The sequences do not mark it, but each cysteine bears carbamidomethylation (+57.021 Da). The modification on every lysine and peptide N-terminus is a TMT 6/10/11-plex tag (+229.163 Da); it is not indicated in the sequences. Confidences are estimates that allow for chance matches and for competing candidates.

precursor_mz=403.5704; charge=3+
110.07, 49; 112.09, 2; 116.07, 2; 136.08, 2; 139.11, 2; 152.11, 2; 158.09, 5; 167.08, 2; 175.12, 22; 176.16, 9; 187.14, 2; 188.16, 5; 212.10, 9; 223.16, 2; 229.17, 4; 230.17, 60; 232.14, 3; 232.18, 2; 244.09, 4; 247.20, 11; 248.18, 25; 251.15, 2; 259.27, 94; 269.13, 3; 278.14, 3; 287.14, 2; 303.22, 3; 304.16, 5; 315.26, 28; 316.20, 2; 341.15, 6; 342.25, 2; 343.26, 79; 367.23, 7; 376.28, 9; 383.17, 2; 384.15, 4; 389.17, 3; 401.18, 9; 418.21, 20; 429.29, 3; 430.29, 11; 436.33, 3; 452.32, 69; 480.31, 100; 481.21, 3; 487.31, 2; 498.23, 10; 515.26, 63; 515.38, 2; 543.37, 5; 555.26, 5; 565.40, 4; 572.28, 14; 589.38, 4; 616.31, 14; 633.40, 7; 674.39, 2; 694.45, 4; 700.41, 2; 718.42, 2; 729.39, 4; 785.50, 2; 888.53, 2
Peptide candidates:
  LHITPNER | confident, 99%
PTMs: only the fixed ones
Mass error: +1.5 ppm
Share of listed intensity explained: 68%
Source protein: Probable hydrolase YhcX (yhcX, P54608)
Species: Bacillus subtilis
Precursor neutral mass: 1207.689 Da
Assigned peaks: imm H (110.07); imm R-NH3 (112.09); y1-NH3 (158.09); y1 (175.12); PN internal (212.10); HI-CO internal (223.16); intact tag (230.17); NE internal (244.09); HI internal (251.15); y2-NH3 (287.14); y2 (304.16); a1 (315.26); PNE internal (341.15); b1 (343.26); y3-NH3 (401.18); y3 (418.21); a2 (452.32); b2 (480.31); y4-NH3 (498.23); y4 (515.26); a3 (565.40); y5 (616.31); b4 (694.45); y6 (729.39)

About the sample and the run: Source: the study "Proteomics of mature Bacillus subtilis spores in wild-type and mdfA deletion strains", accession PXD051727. Organism of origin: Bacillus subtilis PY79. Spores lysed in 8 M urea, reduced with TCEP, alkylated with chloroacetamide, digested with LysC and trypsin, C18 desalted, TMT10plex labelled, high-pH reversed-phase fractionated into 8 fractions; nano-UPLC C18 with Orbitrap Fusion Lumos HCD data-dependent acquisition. Recorded for this sample: strain: PY79; material: mature spores; extract: high pH reversed-phase peptide fraction; fraction: 7. The sample was digested using trypsin.